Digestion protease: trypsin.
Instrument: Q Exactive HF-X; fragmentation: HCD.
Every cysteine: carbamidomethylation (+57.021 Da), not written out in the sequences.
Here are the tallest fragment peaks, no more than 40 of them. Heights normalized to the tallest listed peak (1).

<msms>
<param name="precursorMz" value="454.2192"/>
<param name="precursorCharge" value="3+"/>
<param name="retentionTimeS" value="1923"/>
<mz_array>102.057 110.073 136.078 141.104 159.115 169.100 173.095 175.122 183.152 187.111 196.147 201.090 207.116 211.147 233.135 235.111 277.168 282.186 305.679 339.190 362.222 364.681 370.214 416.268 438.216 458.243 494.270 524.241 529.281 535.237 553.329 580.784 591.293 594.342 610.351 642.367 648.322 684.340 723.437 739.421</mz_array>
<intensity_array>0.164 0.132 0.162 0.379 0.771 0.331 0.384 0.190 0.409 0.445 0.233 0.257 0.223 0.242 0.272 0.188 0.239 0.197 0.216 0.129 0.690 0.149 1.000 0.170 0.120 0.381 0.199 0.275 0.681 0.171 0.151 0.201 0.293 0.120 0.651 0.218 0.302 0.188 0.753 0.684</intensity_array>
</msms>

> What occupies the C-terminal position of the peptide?
Arginine, R.

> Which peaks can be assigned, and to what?
175.122  y1
591.293  y5
364.681  y6^2
438.216  y7^2
524.241  y9^2
580.784  y10^2
201.090  b2
173.095  a2
102.057  Imm-E
110.073  Imm-H

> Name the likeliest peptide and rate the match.
AEIGDFHTSNNR
Certainty: near certain

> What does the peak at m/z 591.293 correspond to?
That peak, m/z 591.293, is y5: the last 5 residues (TSNNR), charge 1+.

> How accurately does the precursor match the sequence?
Taking 454.2129 as the calculated m/z, the error equals +14.0 ppm.

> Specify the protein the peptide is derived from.
Phage capsid protein (CNY62_08020, A0A1D2LL18, Brochothrix thermosphacta), residues 20 to 31; number of other genes with the same peptide: 1.